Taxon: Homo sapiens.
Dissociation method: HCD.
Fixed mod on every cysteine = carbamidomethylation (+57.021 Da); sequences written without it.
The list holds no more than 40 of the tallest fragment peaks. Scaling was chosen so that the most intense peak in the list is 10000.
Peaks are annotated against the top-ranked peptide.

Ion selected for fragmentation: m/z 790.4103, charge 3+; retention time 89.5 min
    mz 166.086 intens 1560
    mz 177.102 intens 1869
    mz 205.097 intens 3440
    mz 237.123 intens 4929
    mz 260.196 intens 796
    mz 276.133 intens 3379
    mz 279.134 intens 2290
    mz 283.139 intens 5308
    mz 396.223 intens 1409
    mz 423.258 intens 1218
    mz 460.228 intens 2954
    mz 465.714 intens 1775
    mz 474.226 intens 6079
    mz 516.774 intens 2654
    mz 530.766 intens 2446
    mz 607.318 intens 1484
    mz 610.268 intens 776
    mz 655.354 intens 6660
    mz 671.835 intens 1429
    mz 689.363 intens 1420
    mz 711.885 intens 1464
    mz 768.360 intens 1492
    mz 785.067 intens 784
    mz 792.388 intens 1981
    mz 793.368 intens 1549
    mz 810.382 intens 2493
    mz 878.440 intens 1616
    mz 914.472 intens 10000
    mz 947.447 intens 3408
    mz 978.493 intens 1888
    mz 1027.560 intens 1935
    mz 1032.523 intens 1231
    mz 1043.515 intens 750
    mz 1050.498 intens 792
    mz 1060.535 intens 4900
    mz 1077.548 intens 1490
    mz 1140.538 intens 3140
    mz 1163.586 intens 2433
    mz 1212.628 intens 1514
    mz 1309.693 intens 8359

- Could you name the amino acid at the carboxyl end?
  K, that is, lysine.

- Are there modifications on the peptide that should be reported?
  None to report.

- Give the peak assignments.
  y2 260.196 | y3 423.258 | y5 689.363 | y7 914.472 | y8 1027.560 | y10 1212.628 | y11 1309.693 | y11^2+ 655.354 | y12^2+ 711.885 | b5 610.268 | b7 810.382 | b8 947.447 | b8^2+ 474.226 | b9 1060.535 | b9^2+ 530.766 | b12^2+ 671.835 | b7-18 792.388 | b7-17 793.368 | b8-17^2+ 465.714 | b9-17 1043.515 | b10-17 1140.538 | internal PGQ 283.139 | internal LPGQ 396.223

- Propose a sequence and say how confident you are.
  WGTHQTVHLPGQLPQHEYLK, 0.99

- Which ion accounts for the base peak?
  mz=914.472; ion=y7; description=the last 7 residues (PQHEYLK), charge 1+